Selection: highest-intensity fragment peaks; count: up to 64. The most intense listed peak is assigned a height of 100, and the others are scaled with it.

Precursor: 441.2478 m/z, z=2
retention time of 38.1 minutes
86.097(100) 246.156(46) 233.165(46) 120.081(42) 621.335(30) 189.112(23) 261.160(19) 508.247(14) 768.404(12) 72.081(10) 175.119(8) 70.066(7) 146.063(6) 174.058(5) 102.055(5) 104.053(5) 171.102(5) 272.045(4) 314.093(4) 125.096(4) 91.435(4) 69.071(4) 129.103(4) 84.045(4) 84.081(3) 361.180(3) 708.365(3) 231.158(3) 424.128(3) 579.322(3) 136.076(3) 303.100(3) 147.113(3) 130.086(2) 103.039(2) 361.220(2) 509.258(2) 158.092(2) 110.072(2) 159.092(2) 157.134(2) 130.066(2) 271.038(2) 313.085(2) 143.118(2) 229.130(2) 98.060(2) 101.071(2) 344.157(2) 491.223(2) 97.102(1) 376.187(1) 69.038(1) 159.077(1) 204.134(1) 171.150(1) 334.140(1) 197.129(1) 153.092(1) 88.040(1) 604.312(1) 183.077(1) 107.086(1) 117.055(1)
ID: IFIFDAR
Confidence in the match: 0.99
Mods: none
Precursor error: +0.4 ppm
Share of listed intensity explained: 68%
Backbone bonds with an ion: 6 of 6
Observed mass: 880.481 Da
Order taken from the database: none
Marked peaks: y1 175.119, y2 246.156, y3 361.180, y4 508.247, y5 621.335, y6 768.404, b2 261.160, y1-NH3 158.092, y2-NH3 229.130, y3-NH3 344.157, y4-NH3 491.223, y5-NH3 604.312, a2 233.165, internal FDA 334.140, internal IFD 376.187, imm(L/I) 86.097, imm(D) 88.040, imm(F) 120.081

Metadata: Source species: Mus musculus. Recorded for this sample: strain: B16F10; material: cells; genotype: stable expression of TurboID-MFN2; extract: streptavidin pull-down of biotinylated proteins. The protease here was trypsin. MS2 spectra: HCD, acquired on Q Exactive.